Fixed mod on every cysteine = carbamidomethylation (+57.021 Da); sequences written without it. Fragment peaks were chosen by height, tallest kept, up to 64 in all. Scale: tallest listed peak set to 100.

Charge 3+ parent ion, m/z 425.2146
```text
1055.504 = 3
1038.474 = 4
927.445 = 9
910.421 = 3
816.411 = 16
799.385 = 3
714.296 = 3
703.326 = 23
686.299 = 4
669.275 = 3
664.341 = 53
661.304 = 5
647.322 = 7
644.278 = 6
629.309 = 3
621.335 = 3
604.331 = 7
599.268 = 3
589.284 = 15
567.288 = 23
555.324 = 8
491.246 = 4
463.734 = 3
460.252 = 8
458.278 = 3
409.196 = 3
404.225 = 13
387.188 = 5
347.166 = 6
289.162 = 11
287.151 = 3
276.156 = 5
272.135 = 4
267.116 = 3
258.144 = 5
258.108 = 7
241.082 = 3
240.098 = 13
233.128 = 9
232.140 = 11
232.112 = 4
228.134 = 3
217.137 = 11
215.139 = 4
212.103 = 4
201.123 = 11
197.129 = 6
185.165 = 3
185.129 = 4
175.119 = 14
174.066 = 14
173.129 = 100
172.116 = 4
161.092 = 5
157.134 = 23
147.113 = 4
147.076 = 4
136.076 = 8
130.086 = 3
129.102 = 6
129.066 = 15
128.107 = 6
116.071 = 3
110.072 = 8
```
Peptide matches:
1. SLEQLNYHNR 0.99
Formula: C54H84N18O18; Theoretical neutral mass: 1272.6211 Da; Error: +0.7 ppm; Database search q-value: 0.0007; Neutral mass: 1272.622 Da
Marked peaks: 110.07 immonium H; 136.08 immonium Y; 173.13 a2; 175.12 y1; 201.12 b2; 272.14 y2-NH3; 289.16 y2; 409.20 y3-NH3; 589.28 y4; 686.30 y5-NH3; 703.33 y5; 799.39 y6-NH3; 816.41 y6; 927.45 y7-NH3; 1055.50 y8-H2O

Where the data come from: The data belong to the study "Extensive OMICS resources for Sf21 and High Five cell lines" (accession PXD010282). The study's record names Spodoptera frugiperda and Trichoplusia ni. Experimental condition: strain: Sf21; material: cells; extract: tryptic peptides, high pH reversed-phase prefractionated; method: MaxQuant Andromeda peak list, HCD FTMS. Protease: trypsin. Charge deconvolution was applied to those fragments whose charge was readable.